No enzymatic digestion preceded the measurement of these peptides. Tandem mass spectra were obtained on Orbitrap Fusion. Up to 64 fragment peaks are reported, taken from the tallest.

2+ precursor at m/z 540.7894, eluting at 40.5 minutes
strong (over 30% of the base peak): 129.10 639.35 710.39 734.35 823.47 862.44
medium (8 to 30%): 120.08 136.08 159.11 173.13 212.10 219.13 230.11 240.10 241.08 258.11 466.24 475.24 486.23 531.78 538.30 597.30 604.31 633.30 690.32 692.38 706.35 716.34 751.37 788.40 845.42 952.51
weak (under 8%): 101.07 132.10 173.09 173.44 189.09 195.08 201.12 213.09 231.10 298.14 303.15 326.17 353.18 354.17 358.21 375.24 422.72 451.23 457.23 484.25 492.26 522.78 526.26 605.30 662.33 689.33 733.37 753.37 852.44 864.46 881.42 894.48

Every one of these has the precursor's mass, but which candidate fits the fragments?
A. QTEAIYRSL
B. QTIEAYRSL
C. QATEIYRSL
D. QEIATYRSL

Option: D; peptide: QEIATYRSL. The number of matched b and y ions is 9 for A, 9 for B, 8 for C and 11 for D.

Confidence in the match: 99%
Marked peaks:
132.10	y(1)
219.13	y(2)
375.24	y(3)
538.30	y(4)
639.35	y(5)
710.39	y(6)
823.47	y(7)
952.51	y(8)
258.11	b(2)
862.44	b(7)
475.24	b(8)++
201.12	y(2)-H2O
358.21	y(3)-NH3
692.38	y(6)-H2O
240.10	b(2)-H2O
241.08	b(2)-NH3
353.18	b(3)-H2O
354.17	b(3)-NH3
845.42	b(7)-NH3
422.72	b(7)-H2O++
466.24	b(8)-H2O++
101.07	a(1)
230.11	a(2)
531.78	prec-H2O++
173.09	int AT
492.26	int ATYR
136.08	imm. Y